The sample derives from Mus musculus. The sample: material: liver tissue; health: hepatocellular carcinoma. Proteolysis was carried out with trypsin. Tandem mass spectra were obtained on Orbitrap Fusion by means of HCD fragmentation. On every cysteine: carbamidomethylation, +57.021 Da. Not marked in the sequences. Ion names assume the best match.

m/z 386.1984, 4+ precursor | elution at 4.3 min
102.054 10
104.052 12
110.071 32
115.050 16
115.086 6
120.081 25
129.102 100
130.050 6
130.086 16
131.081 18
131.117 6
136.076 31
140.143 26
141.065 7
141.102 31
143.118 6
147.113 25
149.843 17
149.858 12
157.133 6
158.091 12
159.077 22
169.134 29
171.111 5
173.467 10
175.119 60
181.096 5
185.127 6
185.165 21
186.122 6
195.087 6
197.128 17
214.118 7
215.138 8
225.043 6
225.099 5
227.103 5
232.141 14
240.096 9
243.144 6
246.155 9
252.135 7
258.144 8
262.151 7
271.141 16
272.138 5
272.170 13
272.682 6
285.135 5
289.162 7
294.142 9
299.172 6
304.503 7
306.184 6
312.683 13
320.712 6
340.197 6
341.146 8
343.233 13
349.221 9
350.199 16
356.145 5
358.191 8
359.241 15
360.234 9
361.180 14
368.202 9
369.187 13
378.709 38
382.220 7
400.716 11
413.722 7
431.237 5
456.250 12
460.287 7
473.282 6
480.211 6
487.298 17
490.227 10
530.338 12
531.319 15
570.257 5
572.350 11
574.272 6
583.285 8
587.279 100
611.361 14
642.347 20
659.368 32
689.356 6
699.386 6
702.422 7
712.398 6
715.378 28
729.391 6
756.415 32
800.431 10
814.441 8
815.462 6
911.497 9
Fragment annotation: immonium E at 102.054, immonium M at 104.052, y1-NH3 at 158.091, y1 at 175.119, y3++ at 181.096, y2 at 232.141, y5-H2O++ at 285.135, y5++ at 294.142, y8+++ at 304.503, int. PEE at 356.145, y6++ at 358.191, y3 at 361.180, y8++ at 456.250, y4 at 490.227, y5-NH3 at 570.257, y5 at 587.279, y6 at 715.378, y7 at 814.441, y8 at 911.497
Match: MK[GG]QEPVKPEEGR
Estimated probability: 0.99
Alternatives: none
PTMs: a diglycine remnant of ubiquitin on K2; Chemical formula: C64H108N20O22S; Calculated mass: 1540.7668 Da; Precursor mass error: -1.5 ppm; Matched intensity: 24%; Protein: Transforming protein RhoA (Rhoa, Q9QUI0); Species: Mus musculus; Precursor neutral mass: 1540.764 Da; Order not fixed by the main ion series: M1-E4